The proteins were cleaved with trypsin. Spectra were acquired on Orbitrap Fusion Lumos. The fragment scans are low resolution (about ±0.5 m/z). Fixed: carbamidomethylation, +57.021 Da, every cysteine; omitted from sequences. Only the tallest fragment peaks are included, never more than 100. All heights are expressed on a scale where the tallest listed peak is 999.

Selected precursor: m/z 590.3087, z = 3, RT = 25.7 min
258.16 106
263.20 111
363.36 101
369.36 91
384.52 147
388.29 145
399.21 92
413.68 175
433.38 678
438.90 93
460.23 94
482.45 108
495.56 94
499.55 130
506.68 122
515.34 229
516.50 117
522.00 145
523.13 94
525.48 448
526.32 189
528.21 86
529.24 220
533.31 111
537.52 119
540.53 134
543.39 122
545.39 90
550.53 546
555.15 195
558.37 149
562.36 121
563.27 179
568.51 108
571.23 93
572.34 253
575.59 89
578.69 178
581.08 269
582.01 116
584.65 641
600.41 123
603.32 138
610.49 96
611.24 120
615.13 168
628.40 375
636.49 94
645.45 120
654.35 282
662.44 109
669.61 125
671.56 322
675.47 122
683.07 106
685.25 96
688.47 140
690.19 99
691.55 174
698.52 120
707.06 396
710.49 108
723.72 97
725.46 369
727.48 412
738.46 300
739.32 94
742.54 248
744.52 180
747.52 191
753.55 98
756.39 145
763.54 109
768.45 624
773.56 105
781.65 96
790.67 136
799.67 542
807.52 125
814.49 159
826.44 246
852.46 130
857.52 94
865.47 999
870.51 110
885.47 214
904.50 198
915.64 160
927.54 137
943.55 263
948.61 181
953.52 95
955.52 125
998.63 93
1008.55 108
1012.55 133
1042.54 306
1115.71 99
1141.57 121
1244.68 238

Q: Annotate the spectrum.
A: [(388.29, "y4"), (525.48, "y5 +H"), (654.35, "y6 +E"), (725.46, "y7 +A"), (826.44, "y8 +T"), (955.52, "y9 +E"), (1042.54, "y10 +S"), (522.00, "y10++"), (1141.57, "y11 +V"), (571.23, "y11++"), (515.34, "b4"), (258.16, "b4++"), (628.40, "b5 +I"), (727.48, "b6 +V"), (814.49, "b7 +S"), (943.55, "b8 +E"), (1115.71, "b10 +TA"), (558.37, "b10++"), (1244.68, "b11 +E"), (691.55, "b12++ +H"), (710.49, "b6-NH3"), (600.41, "a5"), (584.65, "parent-H2O+++"), (526.32, "y5 13C")]

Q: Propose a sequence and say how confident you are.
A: RVQMIVSETAEHAAAR
P(correct): 99%
Alternative assignments: none

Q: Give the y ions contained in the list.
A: y4, y5, y6, y7, y8, y9, y10 and y11.